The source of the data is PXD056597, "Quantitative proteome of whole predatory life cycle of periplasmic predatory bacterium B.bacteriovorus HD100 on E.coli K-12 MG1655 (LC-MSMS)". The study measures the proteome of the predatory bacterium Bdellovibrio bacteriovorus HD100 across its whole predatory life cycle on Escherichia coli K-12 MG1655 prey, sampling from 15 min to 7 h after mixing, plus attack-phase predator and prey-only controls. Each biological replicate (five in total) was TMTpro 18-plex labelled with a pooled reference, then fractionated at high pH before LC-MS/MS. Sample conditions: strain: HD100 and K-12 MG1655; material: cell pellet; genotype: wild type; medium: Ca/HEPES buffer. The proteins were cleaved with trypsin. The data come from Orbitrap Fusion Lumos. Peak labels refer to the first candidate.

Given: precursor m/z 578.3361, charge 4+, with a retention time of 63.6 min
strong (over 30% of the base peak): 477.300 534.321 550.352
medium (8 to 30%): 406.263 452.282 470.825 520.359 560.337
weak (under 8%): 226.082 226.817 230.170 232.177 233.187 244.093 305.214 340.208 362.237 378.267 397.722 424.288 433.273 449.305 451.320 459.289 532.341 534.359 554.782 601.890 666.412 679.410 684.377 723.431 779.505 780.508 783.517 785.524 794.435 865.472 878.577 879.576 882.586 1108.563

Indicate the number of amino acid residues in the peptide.
A total of 12 residues.

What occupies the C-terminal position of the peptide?
K, that is, lysine.

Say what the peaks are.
[(451.320, "y1 +K[+304.2071]"), (470.825, "y3^2 +GK[+304.2071]"), (520.359, "y4^2 +V"), (601.890, "y5^2 +Y"), (666.412, "y6^2 +E"), (723.431, "y7^2 +N"), (452.282, "b1 +[+304.2071]-F"), (679.410, "b3 +VQ"), (794.435, "b4 +D"), (865.472, "b5 +A"), (1108.563, "b7 +NE"), (424.288, "a1"), (305.214, "intact tag")]

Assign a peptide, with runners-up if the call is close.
{"[+304.2071]-FVQDANEYVGK[+304.2071]K[+304.2071]": "very high"}

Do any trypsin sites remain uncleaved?
Uncut after K11; total 1.

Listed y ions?
y1, y3, y4, y5, y6 and y7.